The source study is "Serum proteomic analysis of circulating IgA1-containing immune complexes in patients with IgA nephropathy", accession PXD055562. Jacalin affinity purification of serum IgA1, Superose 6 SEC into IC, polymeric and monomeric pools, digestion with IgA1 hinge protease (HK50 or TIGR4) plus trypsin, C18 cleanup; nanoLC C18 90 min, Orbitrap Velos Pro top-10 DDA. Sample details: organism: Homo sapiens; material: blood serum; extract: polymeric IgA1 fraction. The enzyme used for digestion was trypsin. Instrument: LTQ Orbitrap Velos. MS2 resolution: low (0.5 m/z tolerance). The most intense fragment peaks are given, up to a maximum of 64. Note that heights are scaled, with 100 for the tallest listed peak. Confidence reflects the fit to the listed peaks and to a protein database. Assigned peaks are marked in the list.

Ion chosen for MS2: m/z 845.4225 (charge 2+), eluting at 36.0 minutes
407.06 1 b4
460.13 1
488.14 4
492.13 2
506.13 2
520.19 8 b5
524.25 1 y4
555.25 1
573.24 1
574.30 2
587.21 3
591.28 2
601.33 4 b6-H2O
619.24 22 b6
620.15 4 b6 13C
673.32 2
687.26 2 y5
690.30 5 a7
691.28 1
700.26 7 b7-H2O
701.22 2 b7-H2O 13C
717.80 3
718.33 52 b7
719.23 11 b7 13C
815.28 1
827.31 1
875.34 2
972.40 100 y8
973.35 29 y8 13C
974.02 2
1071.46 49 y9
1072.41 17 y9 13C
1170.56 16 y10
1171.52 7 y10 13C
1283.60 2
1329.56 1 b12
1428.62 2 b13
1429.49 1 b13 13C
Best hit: GAYDLVVPSTYYVDK
Chance of being right: 99%
Alternative assignments: none found
Molecular formula: C79H116N16O25 | Calculated mass: 1688.8298 Da | Error: +0.4 ppm | Intensity explained: 91% | Backbone bonds with an ion: 8 of 14 | Neutral mass: 1688.830 Da